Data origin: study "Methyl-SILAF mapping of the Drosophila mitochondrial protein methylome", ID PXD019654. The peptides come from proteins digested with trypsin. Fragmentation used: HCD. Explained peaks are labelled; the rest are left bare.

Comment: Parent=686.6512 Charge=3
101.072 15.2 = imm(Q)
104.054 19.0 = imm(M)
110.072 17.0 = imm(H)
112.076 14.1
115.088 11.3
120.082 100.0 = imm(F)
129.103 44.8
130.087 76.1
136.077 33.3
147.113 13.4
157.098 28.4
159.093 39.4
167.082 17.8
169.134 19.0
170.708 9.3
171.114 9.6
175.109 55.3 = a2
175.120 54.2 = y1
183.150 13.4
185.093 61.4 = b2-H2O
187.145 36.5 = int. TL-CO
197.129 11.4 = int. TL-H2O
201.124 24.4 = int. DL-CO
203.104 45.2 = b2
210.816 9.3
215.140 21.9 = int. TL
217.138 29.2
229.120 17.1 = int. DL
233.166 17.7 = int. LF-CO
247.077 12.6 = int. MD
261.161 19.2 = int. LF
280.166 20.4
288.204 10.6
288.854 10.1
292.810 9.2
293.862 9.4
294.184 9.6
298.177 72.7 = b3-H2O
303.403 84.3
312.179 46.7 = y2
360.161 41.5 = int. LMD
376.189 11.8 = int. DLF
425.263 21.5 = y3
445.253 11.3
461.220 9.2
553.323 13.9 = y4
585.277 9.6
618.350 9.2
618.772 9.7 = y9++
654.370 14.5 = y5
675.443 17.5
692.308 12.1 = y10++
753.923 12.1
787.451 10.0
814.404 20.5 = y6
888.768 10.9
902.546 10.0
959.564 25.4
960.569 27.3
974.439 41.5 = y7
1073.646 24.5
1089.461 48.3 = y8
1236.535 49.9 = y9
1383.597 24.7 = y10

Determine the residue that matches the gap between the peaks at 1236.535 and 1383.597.
gap=147.062; residue=phenylalanine (F); residue mass=147.068

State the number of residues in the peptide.
Length: 16 residues.

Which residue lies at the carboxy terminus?
Residue: arginine (R).

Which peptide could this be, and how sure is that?
TTLMDLFFDC(cam)C(cam)TQIHR (prob. 0.99)

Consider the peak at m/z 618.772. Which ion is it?
That's y9++ at m/z 618.772, in other words the last 9 residues (FDCCTQIHR), charge 2+.

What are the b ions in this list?
b2.

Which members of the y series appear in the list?
y1, y2, y3, y4, y5, y6, y7, y8, y9 and y10.